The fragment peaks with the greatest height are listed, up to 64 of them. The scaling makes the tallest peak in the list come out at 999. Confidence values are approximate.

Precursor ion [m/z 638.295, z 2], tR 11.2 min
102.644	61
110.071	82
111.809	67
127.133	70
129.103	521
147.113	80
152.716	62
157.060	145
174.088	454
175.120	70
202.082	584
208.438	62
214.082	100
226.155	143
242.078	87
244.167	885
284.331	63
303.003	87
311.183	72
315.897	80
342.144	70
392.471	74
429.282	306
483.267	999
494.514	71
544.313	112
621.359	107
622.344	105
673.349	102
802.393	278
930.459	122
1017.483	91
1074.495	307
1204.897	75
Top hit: NSGSQEEDGKPK, probability 0.99
Explained intensity: 62%
Backbone bonds with an ion: 9 of 11
Taxon: Homo sapiens
Order not fixed by the main ion series: N1-S2, G9-K10
Fragment ions:
- 244.167: y2
- 202.082: b2
- 129.103: y1-18
- 174.088: a2
- 1074.495: y10
- 429.282: y4
- 802.393: y7
- 226.155: y2-18
- 930.459: y8
- 544.313: y5
- 673.349: y6
- 1017.483: y9
- 242.078: b3-17
- 147.113: y1

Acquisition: Biological source: Homo sapiens. Conditions of this sample: material: cell line; strain: OVCAR3. The peptides result from digestion with trypsin. Peptide fragmentation: HCD.